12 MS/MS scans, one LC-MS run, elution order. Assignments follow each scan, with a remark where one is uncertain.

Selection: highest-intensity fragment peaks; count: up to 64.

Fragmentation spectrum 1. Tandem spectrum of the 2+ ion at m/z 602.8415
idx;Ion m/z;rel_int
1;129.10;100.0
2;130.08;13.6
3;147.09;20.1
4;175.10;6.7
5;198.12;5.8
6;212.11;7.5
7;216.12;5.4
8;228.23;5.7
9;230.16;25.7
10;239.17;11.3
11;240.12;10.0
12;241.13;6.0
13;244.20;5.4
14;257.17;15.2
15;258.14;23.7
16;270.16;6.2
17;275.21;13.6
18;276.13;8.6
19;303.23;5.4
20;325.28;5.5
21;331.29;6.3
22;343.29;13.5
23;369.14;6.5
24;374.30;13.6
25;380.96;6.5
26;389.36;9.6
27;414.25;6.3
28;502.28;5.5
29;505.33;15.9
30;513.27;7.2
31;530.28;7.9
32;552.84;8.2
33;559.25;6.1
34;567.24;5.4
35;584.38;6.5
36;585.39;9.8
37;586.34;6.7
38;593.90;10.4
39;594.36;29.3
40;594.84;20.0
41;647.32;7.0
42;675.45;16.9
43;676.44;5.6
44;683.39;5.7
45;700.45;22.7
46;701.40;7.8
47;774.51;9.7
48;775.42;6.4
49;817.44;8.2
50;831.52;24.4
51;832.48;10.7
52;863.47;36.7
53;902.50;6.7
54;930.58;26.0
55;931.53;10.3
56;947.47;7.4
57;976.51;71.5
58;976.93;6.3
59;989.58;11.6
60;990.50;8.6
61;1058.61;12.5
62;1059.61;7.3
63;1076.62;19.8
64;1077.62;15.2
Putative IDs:
#1 KSSQVAVMVQK | 0.99
Elemental formula: C51H93N15O16S
Precursor mass error: +3.2 ppm
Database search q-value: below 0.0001
Protein match: A-type ATP synthase subunit D (atpD, A9A2Q8)
Measured neutral mass: 1203.668 Da
Order not shown by the fragments: A6-V7
Peaks accounted for: 147.09 is y(1) +K; 374.30 is y(3) +VQ; 505.33 is y(4) +M; 675.45 is y(6) +AV; 774.51 is y(7) +V; 989.58 is y(9) +SQ; 1076.62 is y(10) +S; 216.12 is b(2) +KS; 303.23 is b(3) +S; 700.45 is b(7); 831.52 is b(8) +M; 930.58 is b(9) +V; 1058.61 is b(10) +Q; 129.10 is y(1)-H2O; 257.17 is y(2)-H2O; 258.14 is y(2)-NH3; 198.12 is b(2)-H2O; 414.25 is b(4)-NH3; 513.27 is b(5)-NH3; 584.38 is b(6)-NH3; 683.39 is b(7)-NH3; 275.21 is y(2) or a(3); 593.90 is parent-H2O++; 676.44 is y(6) isotope; 701.40 is b(7) isotope; 832.48 is b(8) isotope; 931.53 is b(9) isotope; 990.50 is y(9) isotope; 1077.62 is y(10) isotope

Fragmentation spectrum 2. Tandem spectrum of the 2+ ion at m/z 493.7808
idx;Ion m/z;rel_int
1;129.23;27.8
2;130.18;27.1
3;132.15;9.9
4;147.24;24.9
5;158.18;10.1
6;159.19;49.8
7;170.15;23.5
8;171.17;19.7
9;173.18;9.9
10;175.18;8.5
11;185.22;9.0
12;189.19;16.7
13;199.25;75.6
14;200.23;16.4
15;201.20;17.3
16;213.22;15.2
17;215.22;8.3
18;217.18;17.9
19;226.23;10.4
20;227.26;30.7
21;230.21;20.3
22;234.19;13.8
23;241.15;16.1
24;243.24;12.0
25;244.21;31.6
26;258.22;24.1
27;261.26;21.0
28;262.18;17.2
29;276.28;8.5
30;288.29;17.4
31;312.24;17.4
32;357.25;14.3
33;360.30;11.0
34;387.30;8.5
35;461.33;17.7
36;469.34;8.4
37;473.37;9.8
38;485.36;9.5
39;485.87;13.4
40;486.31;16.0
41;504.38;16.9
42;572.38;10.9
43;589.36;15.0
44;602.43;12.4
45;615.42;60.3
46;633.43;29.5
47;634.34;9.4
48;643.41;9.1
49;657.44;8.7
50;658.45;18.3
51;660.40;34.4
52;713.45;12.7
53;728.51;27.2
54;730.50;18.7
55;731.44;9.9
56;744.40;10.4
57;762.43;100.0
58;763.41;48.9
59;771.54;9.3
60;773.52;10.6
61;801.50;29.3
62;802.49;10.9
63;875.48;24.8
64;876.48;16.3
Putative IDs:
#1 TDIGAIATPK | 0.99
Elemental formula: C43H75N11O15
Precursor mass error: +2.7 ppm
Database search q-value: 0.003
Protein match: Acetate--CoA ligase (Nmar_0701, A9A4A8)
Measured neutral mass: 985.547 Da
Order not shown by the fragments: T1-D2, A5-T8
Peaks accounted for: 147.24 is y(1) +K; 244.21 is y(2) +P; 657.44 is y(7); 217.18 is b(2) +TD; 387.30 is b(4) +IG; 129.23 is y(1)-H2O; 226.23 is y(2)-H2O; 227.26 is y(2)-NH3; 199.25 is b(2)-H2O; 312.24 is b(3)-H2O; 189.19 is a(2)

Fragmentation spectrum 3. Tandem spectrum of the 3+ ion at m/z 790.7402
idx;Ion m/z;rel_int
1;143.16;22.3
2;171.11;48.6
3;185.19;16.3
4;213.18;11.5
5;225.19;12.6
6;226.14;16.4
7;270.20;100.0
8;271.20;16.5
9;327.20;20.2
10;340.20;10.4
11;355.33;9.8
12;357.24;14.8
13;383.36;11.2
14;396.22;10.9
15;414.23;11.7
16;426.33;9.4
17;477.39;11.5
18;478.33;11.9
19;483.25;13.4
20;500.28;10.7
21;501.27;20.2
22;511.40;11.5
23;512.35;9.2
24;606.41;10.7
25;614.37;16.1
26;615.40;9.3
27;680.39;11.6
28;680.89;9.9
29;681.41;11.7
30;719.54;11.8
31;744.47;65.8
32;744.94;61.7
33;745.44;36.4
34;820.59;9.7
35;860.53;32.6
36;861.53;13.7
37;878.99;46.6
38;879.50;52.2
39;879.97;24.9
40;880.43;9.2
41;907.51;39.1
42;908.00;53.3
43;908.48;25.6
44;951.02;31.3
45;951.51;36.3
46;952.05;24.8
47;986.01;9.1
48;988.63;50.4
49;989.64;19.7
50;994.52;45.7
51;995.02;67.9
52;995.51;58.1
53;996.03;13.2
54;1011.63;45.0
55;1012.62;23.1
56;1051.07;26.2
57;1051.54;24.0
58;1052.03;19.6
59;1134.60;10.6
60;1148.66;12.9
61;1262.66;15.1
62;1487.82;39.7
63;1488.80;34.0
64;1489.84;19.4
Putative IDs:
#1 GIVLSSGPGDPQNC[Carbamidomethyl]PATIETTKK | 0.99
Elemental formula: C100H168N28O36S
Precursor mass error: +3.8 ppm
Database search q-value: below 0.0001
Protein match: Carbamoyl phosphate synthase small chain (carA, A9A4K4)
Measured neutral mass: 2369.199 Da
Order not shown by the fragments: G1-I2, P8-D10, P11-Q12, P15-A16, T20-K23
Peaks accounted for: 477.39 is y(4); 606.41 is y(5) +E; 719.54 is y(6) +I; 820.59 is y(7) +T; 988.63 is y(9) +PA; 1148.66 is y(10) +C[Carbamidomethyl]; 1262.66 is y(11) +N; 1487.82 is y(13) +PQ; 744.47 is y(13)++; 878.99 is y(16)++ +PGD; 907.51 is y(17)++ +G; 951.02 is y(18)++ +S; 994.52 is y(19)++ +S; 1051.07 is y(20)++ +L; 171.11 is b(2) +GI; 270.20 is b(3) +V; 383.36 is b(4) +L; 614.37 is b(7) +SSG; 143.16 is a(2); 355.33 is a(4); 989.64 is y(9) isotope; 1488.80 is y(13) isotope

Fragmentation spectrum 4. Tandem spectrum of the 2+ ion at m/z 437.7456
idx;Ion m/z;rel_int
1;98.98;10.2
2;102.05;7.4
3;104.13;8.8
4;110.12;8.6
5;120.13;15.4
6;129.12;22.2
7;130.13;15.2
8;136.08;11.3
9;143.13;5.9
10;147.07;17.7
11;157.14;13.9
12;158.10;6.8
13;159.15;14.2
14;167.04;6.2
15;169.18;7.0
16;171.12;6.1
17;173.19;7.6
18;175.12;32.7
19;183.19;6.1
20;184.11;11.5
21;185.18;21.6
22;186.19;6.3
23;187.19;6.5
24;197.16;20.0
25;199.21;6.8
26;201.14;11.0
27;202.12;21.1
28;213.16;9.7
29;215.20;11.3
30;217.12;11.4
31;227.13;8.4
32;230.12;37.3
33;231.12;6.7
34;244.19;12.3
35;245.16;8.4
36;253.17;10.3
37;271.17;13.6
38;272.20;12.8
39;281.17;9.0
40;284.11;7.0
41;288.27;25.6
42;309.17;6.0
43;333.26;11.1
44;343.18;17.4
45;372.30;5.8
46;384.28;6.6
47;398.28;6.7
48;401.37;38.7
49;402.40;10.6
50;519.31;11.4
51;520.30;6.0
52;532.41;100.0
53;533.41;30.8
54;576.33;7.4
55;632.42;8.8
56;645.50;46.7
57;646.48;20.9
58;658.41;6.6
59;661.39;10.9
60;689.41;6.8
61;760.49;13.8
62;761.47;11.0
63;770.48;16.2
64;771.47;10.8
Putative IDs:
#1 NDIMIIR | 0.99
Elemental formula: C37H67N11O11S
Precursor mass error: +2.8 ppm
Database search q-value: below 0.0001
Protein match: Transcription elongation factor NusA (Nmar_1065, A9A4I3)
Measured neutral mass: 873.477 Da
Order not shown by the fragments: none
Peaks accounted for: 175.12 is y(1) +R; 288.27 is y(2) +I; 401.37 is y(3) +I; 532.41 is y(4) +M; 645.50 is y(5) +I; 760.49 is y(6) +D; 230.12 is b(2) +ND; 343.18 is b(3) +I; 157.14 is y(1)-H2O; 384.28 is y(3)-NH3; 213.16 is b(2)-NH3; 202.12 is a(2); 104.13 is immonium M; 402.40 is y(3) isotope; 533.41 is y(4) isotope; 646.48 is y(5) isotope

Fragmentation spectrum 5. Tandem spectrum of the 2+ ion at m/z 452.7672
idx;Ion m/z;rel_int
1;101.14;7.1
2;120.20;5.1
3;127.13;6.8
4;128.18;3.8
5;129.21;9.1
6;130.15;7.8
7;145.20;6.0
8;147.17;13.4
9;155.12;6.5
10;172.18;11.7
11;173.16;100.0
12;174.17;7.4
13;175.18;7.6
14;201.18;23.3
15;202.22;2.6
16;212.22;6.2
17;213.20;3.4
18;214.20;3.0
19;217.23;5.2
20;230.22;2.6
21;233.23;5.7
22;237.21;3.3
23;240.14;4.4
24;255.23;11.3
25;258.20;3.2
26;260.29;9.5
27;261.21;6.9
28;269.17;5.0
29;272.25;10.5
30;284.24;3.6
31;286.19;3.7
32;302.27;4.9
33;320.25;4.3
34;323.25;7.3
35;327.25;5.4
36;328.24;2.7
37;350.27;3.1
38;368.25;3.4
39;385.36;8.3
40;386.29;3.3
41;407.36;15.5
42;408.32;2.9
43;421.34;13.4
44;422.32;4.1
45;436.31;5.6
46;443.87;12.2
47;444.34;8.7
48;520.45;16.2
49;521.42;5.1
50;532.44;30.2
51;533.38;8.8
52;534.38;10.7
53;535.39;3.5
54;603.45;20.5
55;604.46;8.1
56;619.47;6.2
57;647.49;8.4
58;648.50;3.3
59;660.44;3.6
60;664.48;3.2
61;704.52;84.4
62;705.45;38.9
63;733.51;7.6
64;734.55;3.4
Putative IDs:
#1 TVTAFLPR | 0.99
Elemental formula: C42H69N11O11
Precursor mass error: +2.3 ppm
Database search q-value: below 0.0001
Protein match: Small ribosomal subunit protein uS12 (rps12, A9A466)
Measured neutral mass: 903.520 Da
Order not shown by the fragments: T1-V2
Peaks accounted for: 175.18 is y(1) +R; 272.25 is y(2) +P; 385.36 is y(3) +L; 532.44 is y(4) +F; 603.45 is y(5) +A; 704.52 is y(6) +T; 201.18 is b(2) +TV; 302.27 is b(3) +T; 520.45 is b(5) +AF; 255.23 is y(2)-NH3; 284.24 is b(3)-H2O; 173.16 is a(2); 443.87 is parent-H2O++; 120.20 is immonium F; 521.42 is b(5) isotope; 533.38 is y(4) isotope; 604.46 is y(5) isotope; 705.45 is y(6) isotope

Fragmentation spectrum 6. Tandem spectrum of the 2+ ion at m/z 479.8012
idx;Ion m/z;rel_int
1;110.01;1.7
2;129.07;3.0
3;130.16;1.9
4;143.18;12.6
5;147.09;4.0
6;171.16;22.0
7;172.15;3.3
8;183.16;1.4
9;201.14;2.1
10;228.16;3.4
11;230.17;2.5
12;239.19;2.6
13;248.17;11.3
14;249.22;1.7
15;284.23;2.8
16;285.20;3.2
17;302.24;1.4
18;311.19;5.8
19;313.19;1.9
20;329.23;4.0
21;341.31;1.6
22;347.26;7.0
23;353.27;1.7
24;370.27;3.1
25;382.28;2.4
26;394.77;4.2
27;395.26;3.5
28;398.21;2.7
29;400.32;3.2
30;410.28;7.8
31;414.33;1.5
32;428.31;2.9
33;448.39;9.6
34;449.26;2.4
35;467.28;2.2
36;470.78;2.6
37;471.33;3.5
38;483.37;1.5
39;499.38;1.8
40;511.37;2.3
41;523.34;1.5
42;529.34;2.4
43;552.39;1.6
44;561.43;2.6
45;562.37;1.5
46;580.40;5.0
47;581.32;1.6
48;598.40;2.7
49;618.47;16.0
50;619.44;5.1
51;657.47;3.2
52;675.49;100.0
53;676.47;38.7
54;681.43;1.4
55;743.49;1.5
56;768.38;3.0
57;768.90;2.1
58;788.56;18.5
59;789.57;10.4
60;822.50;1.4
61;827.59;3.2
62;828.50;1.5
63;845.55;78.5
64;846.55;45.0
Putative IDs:
#1 IGIGGLTVTK | 0.99
Elemental formula: C43H79N11O13
Precursor mass error: +2.0 ppm
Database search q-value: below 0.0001
Protein match: Nitrogen regulatory protein P-II (Nmar_0587, A9A354)
Measured neutral mass: 957.588 Da
Order not shown by the fragments: none
Peaks accounted for: 147.09 is y(1) +K; 248.17 is y(2) +T; 347.26 is y(3) +V; 448.39 is y(4) +T; 561.43 is y(5) +L; 618.47 is y(6) +G; 675.49 is y(7) +G; 788.56 is y(8) +I; 394.77 is y(8)++; 845.55 is y(9) +G; 171.16 is b(2) +IG; 284.23 is b(3) +I; 398.21 is b(5) +GG; 511.37 is b(6) +L; 129.07 is y(1)-H2O; 230.17 is y(2)-H2O; 657.47 is y(7)-H2O; 827.59 is y(9)-H2O; 143.18 is a(2); 370.27 is a(5); 449.26 is y(4) isotope; 619.44 is y(6) isotope; 676.47 is y(7) isotope; 789.57 is y(8) isotope; 846.55 is y(9) isotope

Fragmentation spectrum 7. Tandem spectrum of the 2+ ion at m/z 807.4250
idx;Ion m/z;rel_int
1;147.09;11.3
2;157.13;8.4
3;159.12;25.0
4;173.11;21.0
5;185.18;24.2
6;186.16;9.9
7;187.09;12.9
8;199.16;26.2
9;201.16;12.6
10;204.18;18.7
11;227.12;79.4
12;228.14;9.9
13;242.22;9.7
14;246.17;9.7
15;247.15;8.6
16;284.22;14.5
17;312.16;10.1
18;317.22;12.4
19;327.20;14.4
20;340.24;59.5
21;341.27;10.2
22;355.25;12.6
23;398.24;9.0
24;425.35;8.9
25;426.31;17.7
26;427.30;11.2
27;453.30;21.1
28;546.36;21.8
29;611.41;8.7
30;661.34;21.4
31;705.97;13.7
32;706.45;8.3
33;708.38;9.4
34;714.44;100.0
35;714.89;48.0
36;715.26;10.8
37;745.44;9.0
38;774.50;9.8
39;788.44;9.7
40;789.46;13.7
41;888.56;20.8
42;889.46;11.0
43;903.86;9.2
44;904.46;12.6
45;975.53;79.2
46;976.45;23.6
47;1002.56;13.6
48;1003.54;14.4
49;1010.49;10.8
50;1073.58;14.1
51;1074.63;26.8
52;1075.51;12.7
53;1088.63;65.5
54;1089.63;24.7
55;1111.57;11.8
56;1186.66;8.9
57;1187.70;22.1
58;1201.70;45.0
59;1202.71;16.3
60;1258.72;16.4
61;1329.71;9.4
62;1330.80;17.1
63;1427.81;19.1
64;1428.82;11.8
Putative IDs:
#1 SVPEILSNLDNDIGK | 0.99
Elemental formula: C69H116N18O26
Precursor mass error: +2.9 ppm
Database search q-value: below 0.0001
Protein match: ROK family protein (Nmar_1576, A9A5Z4)
Measured neutral mass: 1612.835 Da
Order not shown by the fragments: S1-V2, N11-D12
Peaks accounted for: 147.09 is y(1) +K; 204.18 is y(2) +G; 317.22 is y(3) +I; 546.36 is y(5) +ND; 661.34 is y(6) +D; 774.50 is y(7) +L; 888.56 is y(8) +N; 975.53 is y(9) +S; 1088.63 is y(10) +L; 1201.70 is y(11) +I; 1330.80 is y(12) +E; 1427.81 is y(13) +P; 714.44 is y(13)++; 187.09 is b(2) +SV; 284.22 is b(3) +P; 708.38 is b(7)-H2O; 159.12 is a(2); 611.41 is a(6); 889.46 is y(8) isotope; 976.45 is y(9) isotope; 1089.63 is y(10) isotope; 1202.71 is y(11) isotope; 1428.82 is y(13) isotope

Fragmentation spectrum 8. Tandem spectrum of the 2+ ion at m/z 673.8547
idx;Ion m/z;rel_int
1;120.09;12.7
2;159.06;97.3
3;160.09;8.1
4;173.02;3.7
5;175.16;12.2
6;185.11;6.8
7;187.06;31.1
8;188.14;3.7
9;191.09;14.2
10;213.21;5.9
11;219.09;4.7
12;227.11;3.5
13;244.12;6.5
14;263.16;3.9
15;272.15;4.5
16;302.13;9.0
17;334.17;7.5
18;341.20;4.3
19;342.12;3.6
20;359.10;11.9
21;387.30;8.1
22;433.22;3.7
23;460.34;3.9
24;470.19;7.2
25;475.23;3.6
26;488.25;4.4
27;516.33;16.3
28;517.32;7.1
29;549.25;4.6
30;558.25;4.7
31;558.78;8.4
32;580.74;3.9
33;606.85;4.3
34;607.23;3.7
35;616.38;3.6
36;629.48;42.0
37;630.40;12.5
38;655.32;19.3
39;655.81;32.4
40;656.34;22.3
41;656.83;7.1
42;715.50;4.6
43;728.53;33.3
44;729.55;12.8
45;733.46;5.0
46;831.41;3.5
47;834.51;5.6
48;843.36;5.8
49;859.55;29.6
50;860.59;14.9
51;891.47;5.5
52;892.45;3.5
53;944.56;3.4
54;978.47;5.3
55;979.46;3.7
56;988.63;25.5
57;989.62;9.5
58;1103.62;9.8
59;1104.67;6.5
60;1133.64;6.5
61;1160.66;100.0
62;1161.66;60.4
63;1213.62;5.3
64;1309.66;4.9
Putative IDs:
#1 SVGDEMVLEVLR | 0.99
Elemental formula: C57H99N15O20S
Precursor mass error: +2.7 ppm
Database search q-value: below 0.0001
Protein match: 2-alkenal reductase (Nmar_0594, A9A361)
Measured neutral mass: 1345.695 Da
Order not shown by the fragments: S1-V2, V10-L11
Peaks accounted for: 175.16 is y(1) +R; 387.30 is y(3) +VL; 516.33 is y(4) +E; 629.48 is y(5) +L; 728.53 is y(6) +V; 859.55 is y(7) +M; 988.63 is y(8) +E; 1103.62 is y(9) +D; 1160.66 is y(10) +G; 187.06 is b(2) +SV; 244.12 is b(3) +G; 359.10 is b(4) +D; 488.25 is b(5) +E; 831.41 is b(8) +MVL; 227.11 is b(3)-NH3; 341.20 is b(4)-H2O; 470.19 is b(5)-H2O; 159.06 is a(2); 460.34 is a(5); 517.32 is y(4) isotope; 729.55 is y(6) isotope; 860.59 is y(7) isotope; 989.62 is y(8) isotope; 1104.67 is y(9) isotope; 1161.66 is y(10) isotope

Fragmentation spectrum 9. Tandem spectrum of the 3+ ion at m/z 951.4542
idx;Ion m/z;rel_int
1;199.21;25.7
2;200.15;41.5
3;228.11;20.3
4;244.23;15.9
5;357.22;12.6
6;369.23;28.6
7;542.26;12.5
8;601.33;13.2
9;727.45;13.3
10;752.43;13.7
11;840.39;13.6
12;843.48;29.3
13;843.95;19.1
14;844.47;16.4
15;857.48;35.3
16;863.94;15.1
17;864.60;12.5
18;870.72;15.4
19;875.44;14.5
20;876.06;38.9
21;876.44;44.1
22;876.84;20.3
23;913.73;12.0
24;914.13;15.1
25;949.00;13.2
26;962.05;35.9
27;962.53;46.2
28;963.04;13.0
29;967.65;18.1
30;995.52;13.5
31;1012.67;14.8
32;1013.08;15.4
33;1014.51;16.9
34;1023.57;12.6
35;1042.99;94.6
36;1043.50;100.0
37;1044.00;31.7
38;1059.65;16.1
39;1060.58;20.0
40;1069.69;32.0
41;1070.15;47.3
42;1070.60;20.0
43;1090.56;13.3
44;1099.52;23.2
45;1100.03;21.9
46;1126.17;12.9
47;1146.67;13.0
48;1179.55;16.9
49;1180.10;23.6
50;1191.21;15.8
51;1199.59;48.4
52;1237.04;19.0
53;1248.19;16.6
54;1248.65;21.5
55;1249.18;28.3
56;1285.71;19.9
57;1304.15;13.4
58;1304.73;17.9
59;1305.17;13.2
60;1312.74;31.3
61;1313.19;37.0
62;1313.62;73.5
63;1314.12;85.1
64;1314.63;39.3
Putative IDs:
#1 IIGPNC[Carbamidomethyl]IGMFNAANRLDC[Carbamidomethyl]AFQGQER | 0.90
Elemental formula: C120H190N38O37S3
Precursor mass error: +3.2 ppm
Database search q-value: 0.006
Protein match: 3-hydroxypropionate--CoA ligase [ADP-forming] (Nmar_1309, A9A2G6)
Measured neutral mass: 2851.341 Da
Order not shown by the fragments: N11-D17, C18-R25
Peaks accounted for: 995.52 is y(8); 875.44 is y(15)++; 949.00 is y(16)++ +F; 1014.51 is y(17)++ +M; 1042.99 is y(18)++ +G; 1099.52 is y(19)++ +I; 1179.55 is y(20)++ +C[Carbamidomethyl]; 1237.04 is y(21)++ +N; 857.48 is y(22)+++ +P; 1313.62 is y(23)++ +G; 876.44 is y(23)+++; 914.13 is y(24)+++ +I; 1199.59 is b(11)-H2O; 199.21 is a(2)

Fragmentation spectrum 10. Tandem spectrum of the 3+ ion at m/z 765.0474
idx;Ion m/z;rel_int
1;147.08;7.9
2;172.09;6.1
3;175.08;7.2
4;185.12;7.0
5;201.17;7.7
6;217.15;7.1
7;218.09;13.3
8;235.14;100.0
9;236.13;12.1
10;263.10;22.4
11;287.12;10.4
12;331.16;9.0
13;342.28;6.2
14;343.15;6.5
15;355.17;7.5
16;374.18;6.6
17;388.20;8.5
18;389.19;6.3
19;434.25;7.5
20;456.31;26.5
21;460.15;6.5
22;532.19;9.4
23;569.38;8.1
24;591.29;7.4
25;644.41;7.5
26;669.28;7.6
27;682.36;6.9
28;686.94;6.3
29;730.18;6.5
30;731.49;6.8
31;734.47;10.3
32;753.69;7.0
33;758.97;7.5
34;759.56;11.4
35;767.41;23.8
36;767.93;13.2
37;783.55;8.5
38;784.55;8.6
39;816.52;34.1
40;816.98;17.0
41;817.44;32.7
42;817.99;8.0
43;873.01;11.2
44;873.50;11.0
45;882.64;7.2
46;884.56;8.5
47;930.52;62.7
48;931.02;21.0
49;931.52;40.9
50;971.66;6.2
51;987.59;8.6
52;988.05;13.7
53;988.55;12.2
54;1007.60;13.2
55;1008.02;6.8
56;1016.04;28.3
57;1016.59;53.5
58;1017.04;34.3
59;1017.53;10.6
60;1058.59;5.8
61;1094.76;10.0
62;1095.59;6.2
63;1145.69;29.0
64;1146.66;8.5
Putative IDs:
#1 DFGNDIVC[Carbamidomethyl]NISKPEIMELAK | 0.99
Elemental formula: C99H161N25O33S2
Precursor mass error: +3.2 ppm
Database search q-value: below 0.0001
Protein match: Precorrin-8X methylmutase CbiC/CobH (Nmar_0080, A9A119)
Measured neutral mass: 2292.120 Da
Order not shown by the fragments: D1-F2, V7-C8, N9-I10, P13-I15
Peaks accounted for: 147.08 is y(1) +K; 218.09 is y(2) +A; 331.16 is y(3) +L; 460.15 is y(4) +E; 591.29 is y(5) +M; 930.52 is y(8) +PEI; 1058.59 is y(9) +K; 1145.69 is y(10) +S; 686.94 is y(12)++ +NI; 816.52 is y(14)++ +VC[Carbamidomethyl]; 873.01 is y(15)++ +I; 987.59 is y(17)++ +ND; 1016.04 is y(18)++ +G; 263.10 is b(2) +DF; 434.25 is b(4) +GN; 682.36 is b(12)++; 201.17 is y(2)-NH3; 532.19 is b(5)-NH3; 644.41 is b(6)-H2O; 235.14 is a(2); 1146.66 is y(10) isotope

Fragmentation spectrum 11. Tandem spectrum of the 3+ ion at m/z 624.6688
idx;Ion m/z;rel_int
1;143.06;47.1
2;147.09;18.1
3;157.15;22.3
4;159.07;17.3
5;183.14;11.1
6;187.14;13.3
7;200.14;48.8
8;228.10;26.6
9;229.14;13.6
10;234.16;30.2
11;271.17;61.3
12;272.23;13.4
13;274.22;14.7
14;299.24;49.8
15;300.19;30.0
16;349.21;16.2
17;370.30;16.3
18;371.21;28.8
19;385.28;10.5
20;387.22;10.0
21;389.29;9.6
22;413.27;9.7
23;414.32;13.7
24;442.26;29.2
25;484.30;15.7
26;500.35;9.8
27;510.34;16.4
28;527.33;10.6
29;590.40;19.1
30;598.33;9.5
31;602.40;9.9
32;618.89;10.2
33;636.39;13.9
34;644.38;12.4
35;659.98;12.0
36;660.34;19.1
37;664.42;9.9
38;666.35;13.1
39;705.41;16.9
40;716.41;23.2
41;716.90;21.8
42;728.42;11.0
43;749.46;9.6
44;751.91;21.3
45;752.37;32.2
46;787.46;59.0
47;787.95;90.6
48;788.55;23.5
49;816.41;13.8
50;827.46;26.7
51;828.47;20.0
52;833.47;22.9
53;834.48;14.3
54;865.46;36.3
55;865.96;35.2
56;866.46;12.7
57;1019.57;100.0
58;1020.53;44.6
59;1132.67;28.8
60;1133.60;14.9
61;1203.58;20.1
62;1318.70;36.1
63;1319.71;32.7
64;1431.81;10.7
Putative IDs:
#1 AAGVAAIDAIWQDLKDSK | 0.99
Elemental formula: C83H134N22O27
Precursor mass error: +3.0 ppm
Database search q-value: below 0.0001
Protein match: Citryl-CoA lyase (Nmar_1621, A9A639)
Measured neutral mass: 1870.985 Da
Order not shown by the fragments: L14-K15
Peaks accounted for: 147.09 is y(1) +K; 234.16 is y(2) +S; 349.21 is y(3) +D; 590.40 is y(5) +LK; 705.41 is y(6) +D; 833.47 is y(7) +Q; 1019.57 is y(8) +W; 510.34 is y(8)++; 1132.67 is y(9) +I; 1203.58 is y(10) +A; 602.40 is y(10)++; 1318.70 is y(11) +D; 659.98 is y(11)++; 1431.81 is y(12) +I; 716.41 is y(12)++; 752.37 is y(13)++ +A; 787.46 is y(14)++ +A; 865.46 is y(16)++ +GV; 143.06 is b(2) +AA; 200.14 is b(3) +G; 299.24 is b(4) +V; 370.30 is b(5) +A; 816.41 is y(7)-NH3; 271.17 is a(4); 413.27 is a(6); 618.89 is parent-H2O+++; 159.07 is immonium W; 834.48 is y(7) isotope; 1020.53 is y(8) isotope; 1133.60 is y(9) isotope; 1319.71 is y(11) isotope

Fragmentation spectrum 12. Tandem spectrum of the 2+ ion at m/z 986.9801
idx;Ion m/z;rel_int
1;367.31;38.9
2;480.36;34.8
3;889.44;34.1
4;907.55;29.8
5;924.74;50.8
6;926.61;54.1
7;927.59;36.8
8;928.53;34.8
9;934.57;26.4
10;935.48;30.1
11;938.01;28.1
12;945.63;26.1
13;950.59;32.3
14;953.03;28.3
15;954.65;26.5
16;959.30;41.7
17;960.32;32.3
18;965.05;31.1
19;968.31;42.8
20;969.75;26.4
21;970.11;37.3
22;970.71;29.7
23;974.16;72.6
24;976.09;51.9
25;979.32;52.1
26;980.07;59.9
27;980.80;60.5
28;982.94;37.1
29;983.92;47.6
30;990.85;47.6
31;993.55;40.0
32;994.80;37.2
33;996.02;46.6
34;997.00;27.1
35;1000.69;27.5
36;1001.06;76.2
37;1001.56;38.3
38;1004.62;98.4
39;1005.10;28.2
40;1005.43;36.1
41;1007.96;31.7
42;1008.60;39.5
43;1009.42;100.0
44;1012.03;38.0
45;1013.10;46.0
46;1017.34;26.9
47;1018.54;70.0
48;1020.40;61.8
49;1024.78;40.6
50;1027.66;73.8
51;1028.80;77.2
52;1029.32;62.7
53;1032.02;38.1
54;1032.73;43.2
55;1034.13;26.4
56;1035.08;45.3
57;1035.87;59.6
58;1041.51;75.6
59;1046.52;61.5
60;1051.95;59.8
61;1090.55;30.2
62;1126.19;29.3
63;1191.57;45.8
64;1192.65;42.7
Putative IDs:
#1 VNDPNELTYGMLGFFAGK | 0.60
Measured neutral mass: 1971.946 Da
Peaks accounted for: 1090.55 is y(10); 1191.57 is y(11) +T; 1046.52 is b(9); 1192.65 is y(11) isotope

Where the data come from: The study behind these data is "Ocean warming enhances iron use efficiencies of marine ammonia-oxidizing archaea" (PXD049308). Sample organism: Nitrosopumilus maritimus SCM1. Sample details: strain: SCM1; material: whole cells; medium: trace metal clean medium with 1 mM ammonia. Protein cleavage by trypsin. Instrument for these spectra: Orbitrap Fusion. Fragments were measured at unit resolution, so match them within 0.5 m/z.